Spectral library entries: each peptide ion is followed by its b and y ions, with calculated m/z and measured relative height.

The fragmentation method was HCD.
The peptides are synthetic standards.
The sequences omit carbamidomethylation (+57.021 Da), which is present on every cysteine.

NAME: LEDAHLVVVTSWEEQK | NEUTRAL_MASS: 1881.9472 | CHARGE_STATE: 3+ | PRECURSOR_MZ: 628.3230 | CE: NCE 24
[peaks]
147.11 : 19.8 = y1 / 243.13 : 34.9 = b2 / 275.17 : 9.8 = y2 / 389.71 : 20.1 = b7++ / 403.69 : 11.1 = y6++ / 439.24 : 20.9 = b8++ / 454.21 : 13.9 = y7++ / 488.78 : 13.7 = b9++ /
503.75 : 12.5 = y8++ / 533.26 : 25.8 = y4 / 539.30 : 7.1 = b10++ / 566.26 : 16.0 = b5 / 602.81 : 5.5 = y10++ / 679.34 : 15.3 = b6 / 719.34 : 46.7 = y5 / 778.41 : 50.5 = b7 /
806.37 : 69.1 = y6 / 820.92 : 23.9 = y14++ / 877.48 : 93.1 = b8 / 885.44 : 13.5 = y15++ / 907.42 : 100.0 = y7 / 976.55 : 35.8 = b9 / 1006.48 : 32.9 = y8 / 1105.55 : 10.7 = y9
END

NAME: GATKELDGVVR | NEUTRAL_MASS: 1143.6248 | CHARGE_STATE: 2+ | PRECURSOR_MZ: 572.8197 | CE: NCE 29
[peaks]
129.07 : 4.3 = b2 / 175.12 : 13.8 = y1 / 230.11 : 7.5 = b3 / 274.19 : 5.3 = y2 / 358.21 : 4.7 = b4 / 430.28 : 41.6 = y4 / 458.27 : 30.8 = y8++ / 487.25 : 14.8 = b5 /
508.79 : 38.7 = y9++ / 544.31 : 7.8 = y10++ / 545.30 : 26.9 = y5 / 600.34 : 6.3 = b6 / 658.39 : 51.0 = y6 / 715.36 : 12.5 = b7 / 787.43 : 100.0 = y7 / 871.45 : 2.7 = b9 /
915.53 : 20.3 = y8 / 970.52 : 3.7 = b10 / 1016.57 : 6.9 = y9
END

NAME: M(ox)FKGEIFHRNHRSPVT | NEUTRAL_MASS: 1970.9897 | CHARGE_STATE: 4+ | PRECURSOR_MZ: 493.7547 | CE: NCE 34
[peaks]
110.07 : 5.7 = imm H / 120.07 : 88.4 = y1 / 295.11 : 8.7 = b2 / 305.14 : 2.4 = b5++ / 316.19 : 8.2 = y3 / 348.69 : 1.3 = y6++ / 368.53 : 6.6 = y9+++ / 388.20 : 2.4 = b9+++ /
403.22 : 6.2 = y4 / 417.55 : 2.6 = y10+++ / 455.25 : 3.8 = y11+++ / 471.90 : 1.8 = b11+++ / 480.23 : 3.5 = b4 / 483.77 : 9.5 = y8++ / 498.26 : 1.9 = y12+++ / 517.27 : 11.8 = y13+++ /
523.93 : 11.0 = b12+++ / 552.29 : 100.0 = y9++ / 552.94 : 12.4 = b13+++ / 559.32 : 6.0 = y5 / 559.97 : 16.9 = y14+++ / 585.29 : 12.9 = b14+++ / 608.99 : 67.9 = y15+++ / 618.32 : 26.5 = b15+++ /
625.83 : 66.0 = y10++ / 682.37 : 14.8 = y11++ / 696.38 : 1.9 = y6 / 722.35 : 10.6 = b6 / 746.89 : 5.6 = y12++ / 775.40 : 26.5 = y13++ / 810.42 : 3.0 = y7 / 839.45 : 6.0 = y14++
END

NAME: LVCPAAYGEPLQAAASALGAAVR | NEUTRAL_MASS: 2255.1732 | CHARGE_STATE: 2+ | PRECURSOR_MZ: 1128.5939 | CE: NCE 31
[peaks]
175.12 : 7.8 = y1 / 213.16 : 7.1 = b2 / 274.19 : 2.7 = y2 / 345.22 : 3.7 = y3 / 373.19 : 22.1 = b3 / 416.26 : 1.8 = y4 / 470.24 : 1.5 = b4 / 473.28 : 11.5 = y5 /
541.28 : 3.8 = b5 / 586.37 : 5.6 = y6 / 612.32 : 10.9 = b6 / 648.38 : 3.5 = y14++ / 657.40 : 4.8 = y7 / 744.44 : 9.8 = y8 / 775.38 : 6.0 = b7 / 815.47 : 10.4 = y9 /
886.51 : 14.4 = y10 / 942.50 : 20.4 = y20++ / 957.55 : 16.7 = y11 / 961.44 : 6.9 = b9 / 1022.52 : 8.7 = y21++ / 1085.61 : 10.8 = y12 / 1198.69 : 5.2 = y13 / 1295.74 : 100.0 = y14 /
1424.79 : 11.5 = y15 / 1481.81 : 53.7 = y16 / 1644.87 : 30.4 = y17 / 1715.91 : 12.7 = y18 / 1786.94 : 2.2 = y19 / 1884.00 : 14.9 = y20
END

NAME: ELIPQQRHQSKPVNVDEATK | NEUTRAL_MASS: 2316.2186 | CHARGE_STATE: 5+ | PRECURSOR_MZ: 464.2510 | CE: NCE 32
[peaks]
147.11 : 64.7 = y1 / 243.13 : 12.8 = b2 / 248.16 : 56.0 = y2 / 319.20 : 46.2 = y3 / 356.22 : 2.1 = b3 / 396.55 : 13.3 = y11+++ / 438.23 : 7.7 = y8++ / 439.23 : 4.4 = y12+++ /
448.24 : 52.2 = y4 / 449.25 : 18.8 = b11+++ / 484.92 : 3.8 = y13+++ / 486.75 : 29.3 = y9++ / 550.80 : 3.9 = y10++ / 563.27 : 100.0 = y5 / 579.64 : 11.8 = y15+++ / 594.32 : 53.3 = y11++ /
622.33 : 12.6 = y16+++ / 654.68 : 10.6 = y17+++ / 662.34 : 34.9 = y6 / 692.37 : 5.0 = y18+++ / 776.38 : 34.8 = y7 / 972.50 : 21.2 = y9
END

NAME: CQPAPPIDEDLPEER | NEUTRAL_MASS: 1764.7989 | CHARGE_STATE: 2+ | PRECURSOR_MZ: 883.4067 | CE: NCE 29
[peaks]
175.12 : 1.5 = y1 / 289.10 : 37.7 = b2 / 304.16 : 3.3 = y2 / 386.15 : 6.1 = b3 / 457.19 : 12.7 = b4 / 530.26 : 6.6 = y4 / 554.24 : 0.7 = b5 / 606.79 : 2.9 = y10++ /
643.34 : 10.7 = y5 / 655.32 : 100.0 = y11++ / 690.84 : 1.3 = y12++ / 739.36 : 12.0 = y13++ / 758.37 : 1.3 = y6 / 764.38 : 0.3 = b7 / 887.41 : 5.2 = y7 / 1002.44 : 4.1 = y8 /
1115.52 : 1.2 = y9 / 1212.57 : 9.2 = y10 / 1309.63 : 51.8 = y11 / 1380.66 : 3.0 = y12 / 1477.72 : 29.9 = y13
END

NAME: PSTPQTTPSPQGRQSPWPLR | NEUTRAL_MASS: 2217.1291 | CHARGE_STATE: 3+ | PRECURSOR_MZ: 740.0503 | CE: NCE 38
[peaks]
175.12 : 100.0 = y1 / 185.09 : 35.2 = b2 / 286.14 : 9.7 = b3 / 385.26 : 14.9 = y3 / 661.36 : 12.8 = y11++ / 668.39 : 9.4 = y5 / 704.88 : 3.5 = y12++ / 753.40 : 39.9 = y13++ /
755.42 : 6.8 = y6 / 803.93 : 14.7 = y14++ / 854.45 : 36.1 = y15++ / 883.48 : 5.1 = y7 / 918.48 : 13.9 = y16++ / 967.01 : 44.6 = y17++ / 1017.53 : 4.0 = y18++ / 1022.52 : 2.3 = b19++ /
1061.05 : 6.2 = y19++
END